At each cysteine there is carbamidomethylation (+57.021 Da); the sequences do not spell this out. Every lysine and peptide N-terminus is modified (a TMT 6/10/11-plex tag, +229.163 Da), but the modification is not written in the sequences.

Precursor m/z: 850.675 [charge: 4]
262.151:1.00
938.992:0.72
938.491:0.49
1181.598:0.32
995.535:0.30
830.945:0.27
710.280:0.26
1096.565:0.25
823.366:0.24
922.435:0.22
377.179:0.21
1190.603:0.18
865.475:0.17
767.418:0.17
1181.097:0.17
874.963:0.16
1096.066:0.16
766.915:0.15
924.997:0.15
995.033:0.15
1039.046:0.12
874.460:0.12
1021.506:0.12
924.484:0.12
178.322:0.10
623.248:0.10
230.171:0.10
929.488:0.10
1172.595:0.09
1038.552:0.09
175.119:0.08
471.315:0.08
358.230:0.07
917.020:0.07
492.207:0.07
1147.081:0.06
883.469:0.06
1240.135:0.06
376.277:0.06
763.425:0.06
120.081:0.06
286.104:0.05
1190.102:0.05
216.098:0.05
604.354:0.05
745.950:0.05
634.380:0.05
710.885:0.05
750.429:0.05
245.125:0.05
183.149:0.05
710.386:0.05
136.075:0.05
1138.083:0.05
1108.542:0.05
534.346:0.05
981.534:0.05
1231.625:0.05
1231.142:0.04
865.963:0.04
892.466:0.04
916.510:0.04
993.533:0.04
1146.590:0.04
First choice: QLYEEEIRELQSQISDTSVVLSMDN(+0.98)SR
Estimated probability: 0.99
Formula: C140[13C]4H236N37[15N]O54S | Calculated monoisotopic mass: 3398.6714 Da | Explained intensity: 79% | Bond coverage: 23 of 26 | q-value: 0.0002 | Measured neutral mass: 3398.671 Da | Residues the ladder does not order: I7-L10
Peaks accounted for: {"175.119": "y1", "262.151": "y2", "377.179": "y3", "492.207": "y4", "623.248": "y5", "710.280": "y6", "823.366": "y7", "922.435": "y8", "1108.542": "y10", "358.230": "b1", "471.315": "b2", "634.380": "b3", "763.425": "b4", "892.466": "b5", "1021.506": "b6", "766.915": "b10 2+", "830.945": "b11 2+", "874.460": "b12 2+", "938.491": "b13 2+", "995.033": "b14 2+", "1038.552": "b15 2+", "1096.066": "b16 2+", "1146.590": "b17 2+", "1190.102": "b18 2+", "245.125": "y2-NH3", "929.488": "b13-H2O 2+", "1138.083": "b17-NH3 2+", "1181.097": "b18-H2O 2+", "1181.598": "b18-NH3 2+", "216.098": "QS internal", "136.075": "Imm-Y", "230.171": "cleaved tag", "767.418": "b10 2+ M+1", "874.963": "b12 2+ M+1", "938.992": "b13 2+ M+1", "995.535": "b14 2+ M+1", "1039.046": "b15 2+ M+1", "1096.565": "b16 2+ M+1"}

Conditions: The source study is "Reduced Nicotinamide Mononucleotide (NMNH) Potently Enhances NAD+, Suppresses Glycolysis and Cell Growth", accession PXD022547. Species of origin: Homo sapiens. Experimental condition: material: cultured cells. Cleaved with trypsin. The instrument in this experiment was Orbitrap Fusion Lumos; ions were fragmented by HCD.